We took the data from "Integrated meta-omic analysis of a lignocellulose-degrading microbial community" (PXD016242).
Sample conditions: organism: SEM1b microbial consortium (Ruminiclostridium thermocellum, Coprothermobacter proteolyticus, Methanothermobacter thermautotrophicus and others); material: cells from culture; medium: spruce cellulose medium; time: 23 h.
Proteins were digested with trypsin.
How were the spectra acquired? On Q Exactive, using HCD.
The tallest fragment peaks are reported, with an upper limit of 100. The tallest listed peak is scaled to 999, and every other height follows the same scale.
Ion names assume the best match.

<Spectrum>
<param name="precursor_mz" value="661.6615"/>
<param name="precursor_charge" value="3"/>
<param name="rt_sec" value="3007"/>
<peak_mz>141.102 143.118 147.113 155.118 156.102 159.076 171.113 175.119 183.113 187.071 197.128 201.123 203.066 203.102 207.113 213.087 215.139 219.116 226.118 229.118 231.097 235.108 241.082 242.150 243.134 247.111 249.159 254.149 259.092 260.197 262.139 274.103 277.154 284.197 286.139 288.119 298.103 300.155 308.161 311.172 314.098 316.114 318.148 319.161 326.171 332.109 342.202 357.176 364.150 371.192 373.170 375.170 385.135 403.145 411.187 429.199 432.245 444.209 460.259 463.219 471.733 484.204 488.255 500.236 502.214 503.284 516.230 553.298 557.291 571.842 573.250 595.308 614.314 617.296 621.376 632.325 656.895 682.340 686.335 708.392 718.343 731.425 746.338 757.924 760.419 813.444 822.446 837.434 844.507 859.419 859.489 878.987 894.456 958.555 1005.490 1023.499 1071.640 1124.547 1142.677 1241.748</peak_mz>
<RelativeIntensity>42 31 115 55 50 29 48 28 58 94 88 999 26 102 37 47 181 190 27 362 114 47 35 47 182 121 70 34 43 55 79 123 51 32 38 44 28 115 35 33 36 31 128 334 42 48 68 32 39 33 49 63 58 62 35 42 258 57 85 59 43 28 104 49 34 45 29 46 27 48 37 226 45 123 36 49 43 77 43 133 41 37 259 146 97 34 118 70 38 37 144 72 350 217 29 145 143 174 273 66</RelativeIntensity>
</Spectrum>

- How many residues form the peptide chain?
  18 residues long.

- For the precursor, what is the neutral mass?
  First m/z − 1.00728, then × 3: 1981.963 Da.

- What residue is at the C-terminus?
  K = lysine.

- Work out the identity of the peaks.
  * 147.113 = y1
* 262.139 = y2
* 319.161 = y3
* 432.245 = y4
* 595.308 = y5
* 708.392 = y6
* 837.434 = y7
* 894.456 = y8
* 1023.499 = y9
* 1124.547 = y10
* 247.111 = b2
* 318.148 = b3
* 375.170 = b4
* 488.255 = b5
* 617.296 = b6
* 746.338 = b7
* 859.419 = b8
* 1005.490 = y9-18
* 183.113 = b2-64
* 254.149 = b3-64
* 311.172 = b4-64
* 553.298 = b6-64
* 682.340 = b7-64
* 219.116 = a2
* 460.259 = a5
* 718.343 = a7
* 242.150 = int AGL
* 286.139 = int IGD
* 288.119 = int TEG
* 298.103 = int EGE-18
* 300.155 = int GLE
* 316.114 = int EGE
* 371.192 = int AGLE
* 429.199 = int GLEE
* 463.219 = int GELY

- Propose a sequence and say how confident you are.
  M[+15.9949]VAGLEEITEGELYIGDK (99%)
Probable co-eluting peptide: DILESDAVAIVVKENELK, 3+, precursor 662.37. Ions: b2 229.118, y2 260.197, b3 342.202, y4 503.284, y5 632.325, y6 760.419, y7 859.489, y8 958.555, y9 1071.640, y10 1142.677, y11 1241.748